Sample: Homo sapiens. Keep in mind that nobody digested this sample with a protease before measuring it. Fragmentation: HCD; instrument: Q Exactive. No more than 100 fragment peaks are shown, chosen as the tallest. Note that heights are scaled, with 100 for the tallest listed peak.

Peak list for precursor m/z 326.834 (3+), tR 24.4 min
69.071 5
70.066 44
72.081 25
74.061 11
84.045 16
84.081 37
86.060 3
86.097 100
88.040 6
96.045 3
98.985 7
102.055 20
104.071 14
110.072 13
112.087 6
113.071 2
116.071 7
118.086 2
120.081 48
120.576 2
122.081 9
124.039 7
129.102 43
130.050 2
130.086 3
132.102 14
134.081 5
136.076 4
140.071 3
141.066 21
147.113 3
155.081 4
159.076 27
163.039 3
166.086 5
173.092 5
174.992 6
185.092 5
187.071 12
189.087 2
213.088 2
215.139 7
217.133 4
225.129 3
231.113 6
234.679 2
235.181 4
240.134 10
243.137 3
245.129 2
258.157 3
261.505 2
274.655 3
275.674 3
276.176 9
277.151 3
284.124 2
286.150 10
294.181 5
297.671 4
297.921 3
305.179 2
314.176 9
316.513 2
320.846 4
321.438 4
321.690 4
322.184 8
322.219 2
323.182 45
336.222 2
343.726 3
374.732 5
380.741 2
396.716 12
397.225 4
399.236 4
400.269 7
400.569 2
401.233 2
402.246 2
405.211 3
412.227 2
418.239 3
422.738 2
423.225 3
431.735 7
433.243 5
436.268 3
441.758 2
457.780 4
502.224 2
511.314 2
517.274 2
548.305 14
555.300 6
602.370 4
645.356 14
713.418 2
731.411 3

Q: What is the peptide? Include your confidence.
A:
1. GEFPGEKSK [95%]

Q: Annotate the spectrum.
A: 70.07 P immonium; 74.06 y1^2; 84.05 E-H2O immonium; 84.08 K-NH3 immonium; 102.06 E immonium; 120.08 F immonium; 129.10 y1-H2O; 130.09 y1-NH3; 147.11 y1; 159.08 a2; 187.07 b2; 274.66 y5^2; 284.12 internal PGE; 314.18 y6-H2O^2; 323.18 y6^2; 396.72 y7^2; 548.31 y5; 645.36 y6

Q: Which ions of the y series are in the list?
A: y1, y5, y6 and y7.

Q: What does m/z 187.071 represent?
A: m/z 187.071 corresponds to b2, i.e. the first 2 residues (GE), charge 1+.

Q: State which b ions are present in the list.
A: b2.